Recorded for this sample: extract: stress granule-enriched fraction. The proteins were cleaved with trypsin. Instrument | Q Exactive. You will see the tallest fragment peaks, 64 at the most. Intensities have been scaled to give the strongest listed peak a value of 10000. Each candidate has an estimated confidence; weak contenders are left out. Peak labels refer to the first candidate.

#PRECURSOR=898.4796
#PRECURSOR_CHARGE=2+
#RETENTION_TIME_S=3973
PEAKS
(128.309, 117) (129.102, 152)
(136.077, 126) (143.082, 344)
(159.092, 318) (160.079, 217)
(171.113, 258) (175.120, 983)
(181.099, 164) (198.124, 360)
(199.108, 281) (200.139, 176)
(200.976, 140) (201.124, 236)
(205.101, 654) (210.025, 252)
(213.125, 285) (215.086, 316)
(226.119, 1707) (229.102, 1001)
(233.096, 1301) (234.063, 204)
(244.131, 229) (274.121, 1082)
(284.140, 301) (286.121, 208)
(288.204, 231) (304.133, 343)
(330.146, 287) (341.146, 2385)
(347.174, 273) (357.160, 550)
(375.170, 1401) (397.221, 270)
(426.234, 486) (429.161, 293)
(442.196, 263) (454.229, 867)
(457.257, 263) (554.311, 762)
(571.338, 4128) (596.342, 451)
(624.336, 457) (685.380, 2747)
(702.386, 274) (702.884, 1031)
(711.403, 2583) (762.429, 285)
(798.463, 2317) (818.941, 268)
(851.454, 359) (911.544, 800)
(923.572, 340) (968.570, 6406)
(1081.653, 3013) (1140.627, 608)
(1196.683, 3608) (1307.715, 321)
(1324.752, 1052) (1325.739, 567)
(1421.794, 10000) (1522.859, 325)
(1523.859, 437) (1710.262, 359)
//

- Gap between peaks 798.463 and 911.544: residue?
  The observed gap, 113.081, agrees with the residue mass of leucine or isoleucine (L/I), 113.084.

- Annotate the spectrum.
  b2 143.082
imm(W) 159.092
int. LG 171.113
y1 175.120
int. TP-H2O 181.099
int. PQ-CO 198.124
int. TP 199.108
int. MT-CO 205.101
int. MT-H2O 215.086
int. PQ 226.119
int. MT 233.096
b3 274.121
int. PW 284.140
int. AMT-H2O 286.121
y2 288.204
int. AMT 304.133
int. PQD 341.146
a4 347.174
b4-H2O 357.160
b4 375.170
int. PWL 397.221
int. TPQD 442.196
int. PQDL 454.229
y3-NH3 457.257
y4-NH3 554.311
y4 571.338
int. PQDLGL 624.336
y5 685.380
y12-NH3^2 702.884
y12^2 711.403
y6 798.463
y14-NH3^2 818.941
y7 911.544
y8 968.570
y9 1081.653
y10 1196.683
y11-NH3 1307.715
y11 1324.752
y12 1421.794
y13 1522.859
y13+i 1523.859

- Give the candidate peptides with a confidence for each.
  * AAMTPQDLGLLNPWLR	99%

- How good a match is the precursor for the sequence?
  The m/z calculates to 898.4798, so the error is -0.2 ppm.

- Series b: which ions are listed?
  b2, b3 and b4.